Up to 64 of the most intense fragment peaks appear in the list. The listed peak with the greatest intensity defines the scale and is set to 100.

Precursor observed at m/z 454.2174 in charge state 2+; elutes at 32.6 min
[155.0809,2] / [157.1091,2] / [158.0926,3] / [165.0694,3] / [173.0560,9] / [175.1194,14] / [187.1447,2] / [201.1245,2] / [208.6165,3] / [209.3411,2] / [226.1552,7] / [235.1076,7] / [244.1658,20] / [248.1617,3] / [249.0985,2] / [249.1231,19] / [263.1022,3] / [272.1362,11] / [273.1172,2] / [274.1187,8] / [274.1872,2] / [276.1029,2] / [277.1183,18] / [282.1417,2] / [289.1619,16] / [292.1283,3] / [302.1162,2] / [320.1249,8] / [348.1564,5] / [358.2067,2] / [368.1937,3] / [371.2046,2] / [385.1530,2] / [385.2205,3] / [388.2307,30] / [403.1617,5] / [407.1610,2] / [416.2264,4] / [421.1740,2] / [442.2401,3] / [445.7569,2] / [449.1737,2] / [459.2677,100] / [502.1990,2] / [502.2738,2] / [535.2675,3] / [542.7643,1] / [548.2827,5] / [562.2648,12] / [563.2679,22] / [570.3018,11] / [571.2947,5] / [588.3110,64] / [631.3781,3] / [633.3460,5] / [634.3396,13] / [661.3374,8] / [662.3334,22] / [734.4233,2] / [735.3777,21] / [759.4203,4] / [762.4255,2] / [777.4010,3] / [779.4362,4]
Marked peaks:
| m/z | ion |
|---|---|
| 459.2677 | y4 |
| 588.3110 | y5 |
| 388.2307 | y3 |
| 735.3777 | y6 |
| 249.1231 | int(FE-CO) |
| 277.1183 | int(FE) |
| 289.1619 | y2 |
| 175.1194 | y1 |
| 570.3018 | y5-H2O |
| 272.1362 | y2-NH3 |
| 173.0560 | b2 |
| 320.1249 | b3 |
| 235.1076 | int(DF-CO) |
| 348.1564 | int(FEA) |
| 442.2401 | y4-NH3 |
| 292.1283 | a3 |
| 368.1937 | y6^2+ |
| 263.1022 | int(DF) |
| 158.0926 | y1-NH3 |
| 371.2046 | y3-NH3 |
| 502.1990 | b5-H2O |
| 302.1162 | b3-H2O |
| 157.1091 | y1-H2O |
What it could be:
#1 GDFEAVNR (very strong)
Elemental formula: C38H58N12O14 | Calculated mass: 906.4195 Da | Explained intensity: 64% | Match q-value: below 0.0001 | Taxon: Aquifex aeolicus | Order not fixed by the main ion series: G1-D2

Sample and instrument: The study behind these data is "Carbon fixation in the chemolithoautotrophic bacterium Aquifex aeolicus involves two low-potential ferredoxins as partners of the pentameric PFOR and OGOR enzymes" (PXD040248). Taxonomy: Aquifex aeolicus. Protein cleavage by trypsin. The fragmentation method was HCD, and the measurements were made on Q Exactive.